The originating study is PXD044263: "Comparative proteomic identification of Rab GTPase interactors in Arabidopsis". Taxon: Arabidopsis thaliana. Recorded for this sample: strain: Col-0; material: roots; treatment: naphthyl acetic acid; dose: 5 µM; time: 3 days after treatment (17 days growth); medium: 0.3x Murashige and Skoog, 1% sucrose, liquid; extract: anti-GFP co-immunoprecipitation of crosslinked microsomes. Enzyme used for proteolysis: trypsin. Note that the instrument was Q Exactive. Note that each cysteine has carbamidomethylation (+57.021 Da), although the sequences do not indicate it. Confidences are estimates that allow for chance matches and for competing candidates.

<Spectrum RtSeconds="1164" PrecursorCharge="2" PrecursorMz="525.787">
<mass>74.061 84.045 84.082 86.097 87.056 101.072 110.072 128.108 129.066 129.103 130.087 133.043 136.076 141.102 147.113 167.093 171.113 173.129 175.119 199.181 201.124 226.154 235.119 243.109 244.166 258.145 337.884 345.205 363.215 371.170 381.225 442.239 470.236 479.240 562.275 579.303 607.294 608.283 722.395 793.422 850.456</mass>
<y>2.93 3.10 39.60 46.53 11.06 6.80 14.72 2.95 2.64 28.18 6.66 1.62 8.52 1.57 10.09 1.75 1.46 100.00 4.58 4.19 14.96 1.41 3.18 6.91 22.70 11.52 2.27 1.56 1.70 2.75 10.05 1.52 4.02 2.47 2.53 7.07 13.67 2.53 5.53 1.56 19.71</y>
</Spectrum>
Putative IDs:
1) SLGANQVHPK (confidence 99%)
Molecular formula: C45H75N15O14 | Calculated mass: 1049.5618 Da | Share of listed intensity explained: 85% | Cleavages seen: 6 of 9
Peak assignments:
173.13: a2
86.10: immonium L/I
84.08: immonium K-NH3
129.10: y1-H2O
244.17: y2
850.46: y8
201.12: b2
110.07: immonium H
258.15: b3
87.06: immonium N
147.11: y1
381.23: y3
243.11: internal NQ
101.07: immonium Q
130.09: y1-NH3
722.40: y6
235.12: internal HP
84.05: immonium Q-NH3
371.17: internal GANQ
129.07: internal GA
479.24: internal NQVH
363.22: y3-H2O
171.11: internal LG
226.15: y2-H2O